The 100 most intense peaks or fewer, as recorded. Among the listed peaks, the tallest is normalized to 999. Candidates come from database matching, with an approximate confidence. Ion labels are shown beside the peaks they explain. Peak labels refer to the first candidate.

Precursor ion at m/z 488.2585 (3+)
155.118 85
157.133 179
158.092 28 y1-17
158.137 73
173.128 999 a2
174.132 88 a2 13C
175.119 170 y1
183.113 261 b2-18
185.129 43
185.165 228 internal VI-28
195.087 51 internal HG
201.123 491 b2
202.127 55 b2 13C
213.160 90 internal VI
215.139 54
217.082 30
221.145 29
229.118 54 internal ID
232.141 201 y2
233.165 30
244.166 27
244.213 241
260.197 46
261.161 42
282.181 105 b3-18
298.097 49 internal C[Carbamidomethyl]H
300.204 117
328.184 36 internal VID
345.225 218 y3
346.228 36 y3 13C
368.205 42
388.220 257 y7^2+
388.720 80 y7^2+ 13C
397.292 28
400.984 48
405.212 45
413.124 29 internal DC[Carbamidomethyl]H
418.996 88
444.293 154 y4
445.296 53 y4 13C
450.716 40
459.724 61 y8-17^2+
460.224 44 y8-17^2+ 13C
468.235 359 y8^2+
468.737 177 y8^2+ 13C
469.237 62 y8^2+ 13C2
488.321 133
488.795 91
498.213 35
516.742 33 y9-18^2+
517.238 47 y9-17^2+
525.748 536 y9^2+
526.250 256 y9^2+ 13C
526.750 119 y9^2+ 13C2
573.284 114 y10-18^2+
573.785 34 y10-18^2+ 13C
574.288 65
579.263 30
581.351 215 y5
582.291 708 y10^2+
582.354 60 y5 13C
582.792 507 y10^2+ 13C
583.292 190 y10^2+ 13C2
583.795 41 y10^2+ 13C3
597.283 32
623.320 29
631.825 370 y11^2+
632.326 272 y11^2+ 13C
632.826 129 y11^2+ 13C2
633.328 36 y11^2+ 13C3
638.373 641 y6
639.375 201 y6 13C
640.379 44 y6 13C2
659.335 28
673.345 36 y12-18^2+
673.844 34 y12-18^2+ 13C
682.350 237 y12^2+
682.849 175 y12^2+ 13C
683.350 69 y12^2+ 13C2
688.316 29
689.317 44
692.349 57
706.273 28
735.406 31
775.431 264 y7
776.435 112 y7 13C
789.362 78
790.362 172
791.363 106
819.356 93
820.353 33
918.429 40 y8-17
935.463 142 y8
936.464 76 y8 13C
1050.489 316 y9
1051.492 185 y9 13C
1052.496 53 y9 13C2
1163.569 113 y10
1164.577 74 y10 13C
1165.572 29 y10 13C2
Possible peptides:
* VTVIDC[Carbamidomethyl]HGHVLGR, probability 0.99
Mods: carbamidomethylation on C6; Formula: C62H103N21O18S; Calculated mass: 1461.7511 Da; Intensity explained: 82%; Backbone bonds with an ion: 12 of 12; Protein: 60S ribosomal protein L13, putative (EHI_017700, C4M3F3); Position in protein: 7-19; Protein's organism: Entamoeba histolytica; Neutral mass: 1461.754 Da; Order not fixed by the main ion series: none

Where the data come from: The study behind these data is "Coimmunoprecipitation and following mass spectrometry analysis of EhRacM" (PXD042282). Organism(s): Entamoeba histolytica HM-1:IMSS. The sample: strain: HM-1:IMSS; material: trophozoites; genotype: empty vector (pEhEx-HA mock); treatment: DSP crosslinking; medium: BIS medium; extract: anti-HA co-immunoprecipitation eluate. Digested with trypsin. Mass spectrometer used: Orbitrap Fusion Lumos.